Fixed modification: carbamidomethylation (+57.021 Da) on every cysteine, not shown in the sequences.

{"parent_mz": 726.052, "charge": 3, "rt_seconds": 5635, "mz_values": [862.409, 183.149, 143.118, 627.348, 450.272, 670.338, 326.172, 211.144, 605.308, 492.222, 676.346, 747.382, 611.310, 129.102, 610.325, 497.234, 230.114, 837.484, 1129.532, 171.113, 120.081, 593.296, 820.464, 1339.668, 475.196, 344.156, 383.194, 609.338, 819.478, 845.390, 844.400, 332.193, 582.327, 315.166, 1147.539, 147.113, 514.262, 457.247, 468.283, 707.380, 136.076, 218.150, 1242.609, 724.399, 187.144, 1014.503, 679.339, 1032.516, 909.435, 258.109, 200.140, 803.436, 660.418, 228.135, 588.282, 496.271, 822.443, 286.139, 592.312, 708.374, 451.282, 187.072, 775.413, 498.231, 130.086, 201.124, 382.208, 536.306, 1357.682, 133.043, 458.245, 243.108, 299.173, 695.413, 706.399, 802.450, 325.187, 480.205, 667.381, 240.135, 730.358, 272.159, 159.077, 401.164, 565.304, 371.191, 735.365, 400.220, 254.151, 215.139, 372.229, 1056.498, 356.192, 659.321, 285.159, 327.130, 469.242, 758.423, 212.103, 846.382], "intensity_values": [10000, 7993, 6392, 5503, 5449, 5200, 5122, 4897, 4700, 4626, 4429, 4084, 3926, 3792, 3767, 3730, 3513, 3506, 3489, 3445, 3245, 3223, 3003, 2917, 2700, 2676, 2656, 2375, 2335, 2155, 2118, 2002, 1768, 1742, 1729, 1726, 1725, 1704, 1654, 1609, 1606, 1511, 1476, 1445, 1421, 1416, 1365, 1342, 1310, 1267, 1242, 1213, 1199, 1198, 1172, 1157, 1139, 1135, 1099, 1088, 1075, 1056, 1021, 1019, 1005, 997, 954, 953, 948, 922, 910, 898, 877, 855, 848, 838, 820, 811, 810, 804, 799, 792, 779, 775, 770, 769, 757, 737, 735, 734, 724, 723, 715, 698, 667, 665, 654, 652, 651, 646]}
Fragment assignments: -
Candidates: not identified

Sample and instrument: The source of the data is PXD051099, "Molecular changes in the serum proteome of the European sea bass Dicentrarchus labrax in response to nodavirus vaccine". The specimen is from Dicentrarchus labrax. The sample: material: blood serum. For digestion, trypsin was used. Mass spectrometer: Orbitrap Exploris 480.